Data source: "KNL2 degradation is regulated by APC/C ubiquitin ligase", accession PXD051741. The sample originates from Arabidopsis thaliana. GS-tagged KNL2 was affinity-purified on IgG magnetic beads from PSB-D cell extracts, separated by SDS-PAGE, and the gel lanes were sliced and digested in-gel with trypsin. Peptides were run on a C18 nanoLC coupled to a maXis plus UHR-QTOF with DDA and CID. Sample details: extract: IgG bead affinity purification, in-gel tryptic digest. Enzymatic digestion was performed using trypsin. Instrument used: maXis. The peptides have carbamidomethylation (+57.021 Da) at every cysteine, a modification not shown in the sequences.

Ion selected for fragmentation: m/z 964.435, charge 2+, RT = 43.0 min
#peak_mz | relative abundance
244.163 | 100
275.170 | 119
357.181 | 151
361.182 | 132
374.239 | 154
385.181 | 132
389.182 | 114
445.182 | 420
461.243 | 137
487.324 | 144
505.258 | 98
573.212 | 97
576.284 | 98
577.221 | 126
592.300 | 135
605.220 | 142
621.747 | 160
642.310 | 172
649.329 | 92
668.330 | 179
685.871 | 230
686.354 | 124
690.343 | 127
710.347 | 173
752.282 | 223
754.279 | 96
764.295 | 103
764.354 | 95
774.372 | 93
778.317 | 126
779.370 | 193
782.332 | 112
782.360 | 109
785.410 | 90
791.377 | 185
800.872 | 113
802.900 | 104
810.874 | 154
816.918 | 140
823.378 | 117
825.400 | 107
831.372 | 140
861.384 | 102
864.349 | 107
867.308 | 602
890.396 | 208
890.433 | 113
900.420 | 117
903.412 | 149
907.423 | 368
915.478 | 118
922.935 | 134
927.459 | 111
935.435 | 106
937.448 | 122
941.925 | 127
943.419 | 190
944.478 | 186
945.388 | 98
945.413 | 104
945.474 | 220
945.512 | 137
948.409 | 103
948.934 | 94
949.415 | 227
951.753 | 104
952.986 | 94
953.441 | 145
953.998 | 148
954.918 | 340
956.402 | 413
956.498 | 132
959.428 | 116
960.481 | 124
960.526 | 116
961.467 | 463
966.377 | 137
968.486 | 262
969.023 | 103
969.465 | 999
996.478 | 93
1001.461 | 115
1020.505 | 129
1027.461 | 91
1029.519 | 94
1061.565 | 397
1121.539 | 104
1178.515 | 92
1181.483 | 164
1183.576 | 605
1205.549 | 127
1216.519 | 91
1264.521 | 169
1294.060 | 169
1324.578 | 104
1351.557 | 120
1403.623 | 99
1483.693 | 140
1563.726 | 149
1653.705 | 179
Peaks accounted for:
275.170  y2 +QK
374.239  y3 +V
487.324  y4 +I
1061.565  y9
1483.693  y12 +CFD
810.874  y13^2 +H
445.182  b4
605.220  b5 +C
752.282  b6 +F
867.308  b7 +D
1653.705  b14
577.221  a5
Best candidate: GSYHCFDPNSFEIVQK [0.99]
Modifications: only the fixed ones; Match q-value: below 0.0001